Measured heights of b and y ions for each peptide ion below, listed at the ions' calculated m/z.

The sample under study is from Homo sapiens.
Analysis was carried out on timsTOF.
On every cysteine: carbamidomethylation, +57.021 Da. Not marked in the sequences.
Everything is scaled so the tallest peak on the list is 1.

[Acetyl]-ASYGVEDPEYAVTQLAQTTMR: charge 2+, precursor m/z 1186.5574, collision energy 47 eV
407.21:1.00 y3
421.17:0.92 b4
508.25:0.42 y4
520.24:0.45 b5
636.31:0.98 y5
764.31:0.89 b7
820.43:0.86 y7
1049.54:0.63 y9
1219.65:0.87 y11
1224.51:0.46 b11
1323.57:0.44 b12
1382.71:0.92 y12
1511.75:0.53 y13

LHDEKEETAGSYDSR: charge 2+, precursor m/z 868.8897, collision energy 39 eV
251.15:0.28 b2
262.15:1.00 y2
366.18:0.43 b3
377.18:0.22 y3
495.22:0.20 b4
623.31:0.27 b5
627.27:0.22 y5
684.29:0.14 y6
752.36:0.35 b6
755.33:0.11 y7
856.38:0.21 y8
982.45:0.13 b8
985.42:0.28 y9
1053.48:0.25 b9
1114.46:0.17 y10
1242.56:0.17 y11
1475.63:0.19 b13
1486.63:0.27 y13

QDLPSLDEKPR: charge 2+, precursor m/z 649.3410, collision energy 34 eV
244.09:0.22 b2
272.17:0.37 y2
357.18:0.20 b3
400.27:0.12 y3
454.23:0.26 b4
529.31:0.49 y4
541.26:0.28 b5
644.34:0.38 y5
654.35:0.21 b6
757.42:0.31 y6
844.45:0.38 y7
898.42:0.25 b8
941.51:1.00 y8
1054.59:0.36 y9
1169.62:0.15 y10

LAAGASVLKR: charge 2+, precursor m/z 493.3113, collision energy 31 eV
256.17:0.17 b3
313.19:0.12 b4
384.22:0.08 b5
416.30:0.23 y3
471.26:0.11 b6
515.37:0.11 y4
602.40:0.24 y5
673.44:0.30 y6
683.41:0.08 b8
730.46:1.00 y7
801.49:0.97 y8
872.53:0.36 y9

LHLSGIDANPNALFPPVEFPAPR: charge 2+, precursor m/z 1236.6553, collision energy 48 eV
364.23:0.37 b3
440.26:0.93 y4
451.27:0.40 b4
587.33:0.52 y5
621.37:0.67 b6
716.37:0.44 y6
736.40:0.30 b7
807.44:0.39 b8
912.49:1.00 y8
921.48:0.30 b9
1009.55:0.48 y9
1018.53:0.77 b10
1156.61:0.75 y10
1269.70:0.62 y11
1316.70:0.65 b13
1463.76:0.63 b14
1665.87:0.30 y15

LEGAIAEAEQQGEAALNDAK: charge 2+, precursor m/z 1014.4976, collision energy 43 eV
371.19:0.93 b4
447.22:0.70 y4
555.31:0.75 b6
631.34:1.00 y6
684.36:0.38 b7
755.39:0.32 b8
831.42:0.25 y8
884.44:0.59 b9
888.44:0.70 y9
1016.50:0.47 y10
1144.56:0.29 y11
1273.60:0.25 y12
1397.65:0.60 b14

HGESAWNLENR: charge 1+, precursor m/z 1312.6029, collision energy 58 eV
289.16:1.00 y2
324.13:0.66 b3
531.29:0.63 y4
668.28:0.36 b6
782.32:0.56 b7
831.41:0.39 y6
895.41:0.80 b8
902.45:0.79 y7
989.48:0.40 y8
1024.45:0.58 b9
1138.49:0.93 b10

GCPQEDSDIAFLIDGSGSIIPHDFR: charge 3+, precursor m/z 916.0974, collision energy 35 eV
218.06:0.58 b2
322.19:0.79 y2
336.17:0.56 y5++
443.17:0.45 b4
564.79:0.91 y10++
572.21:0.41 b5
574.27:0.46 y4
650.82:0.74 y12++
671.33:0.86 y5
687.24:0.68 b6
707.36:0.76 y13++
763.90:0.79 y14++
774.27:0.46 b7
784.41:0.44 y6
837.44:0.59 y15++
872.95:0.56 y16++
889.30:0.38 b8
897.49:0.39 y7
984.53:0.51 y8
987.01:0.71 y18++
1002.38:0.48 b9
1041.55:0.36 y9
1088.04:0.28 y20++
1128.58:0.16 y10
1152.56:0.67 y21++
1185.60:0.37 y11
1213.05:0.56 b23++
1216.59:0.46 y22++
1220.49:0.30 b11
1265.12:1.00 y23++
1286.59:0.31 b24++
1300.63:0.41 y12
1333.57:0.45 b12
1413.71:0.18 y13
1526.80:0.26 y14